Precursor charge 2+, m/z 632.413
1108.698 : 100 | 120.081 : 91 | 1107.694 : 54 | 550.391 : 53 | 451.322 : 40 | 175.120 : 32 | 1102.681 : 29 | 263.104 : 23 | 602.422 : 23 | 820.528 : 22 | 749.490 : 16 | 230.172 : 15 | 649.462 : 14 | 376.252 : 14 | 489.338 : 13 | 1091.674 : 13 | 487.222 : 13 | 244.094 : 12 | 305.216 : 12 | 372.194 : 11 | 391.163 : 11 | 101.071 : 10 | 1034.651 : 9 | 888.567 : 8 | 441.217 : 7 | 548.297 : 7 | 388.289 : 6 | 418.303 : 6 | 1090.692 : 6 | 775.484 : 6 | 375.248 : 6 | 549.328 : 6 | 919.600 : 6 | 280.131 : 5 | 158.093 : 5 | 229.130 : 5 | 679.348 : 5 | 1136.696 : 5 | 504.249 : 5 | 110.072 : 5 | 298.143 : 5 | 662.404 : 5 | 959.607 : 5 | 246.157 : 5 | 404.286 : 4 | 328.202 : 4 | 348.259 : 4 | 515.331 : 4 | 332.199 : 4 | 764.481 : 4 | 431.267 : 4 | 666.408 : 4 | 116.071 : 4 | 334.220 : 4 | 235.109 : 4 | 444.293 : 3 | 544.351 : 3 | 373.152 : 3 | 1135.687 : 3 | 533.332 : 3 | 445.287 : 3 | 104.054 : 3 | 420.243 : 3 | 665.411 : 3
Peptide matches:
- (tmtpro)-AILFAVVAR	99%
Elemental formula: C54[13C]7H103N13[15N]2O13; Theoretical neutral mass: 1262.8035 Da; Explained intensity: 35%; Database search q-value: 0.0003; Order not shown by the fragments: none
Annotation: 120.081 (F immonium), 158.093 (y1-NH3), 175.120 (y1), 229.130 (y2-NH3), 246.157 (y2), 305.216 (cleaved tag), 328.202 (y3-NH3), 332.199 (internal-LFA), 348.259 (a1), 376.252 (b1), 431.267 (internal-LFAV), 444.293 (y4), 489.338 (b2), 515.331 (y5), 602.422 (b3), 662.404 (y6), 749.490 (b4), 775.484 (y7), 820.528 (b5), 888.567 (y8), 919.600 (b6)

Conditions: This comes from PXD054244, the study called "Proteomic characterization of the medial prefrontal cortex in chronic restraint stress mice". Source organism: Mus musculus. Medial prefrontal cortex lysed in SDS buffer with protease inhibitors, reduced with DTT, alkylated with iodoacetamide, acetone precipitated, digested, TMT labelled; LC-MS/MS on Orbitrap Fusion Lumos. Sample details: material: medial prefrontal cortex. Digestion protease: trypsin. Acquired on Orbitrap Fusion Lumos.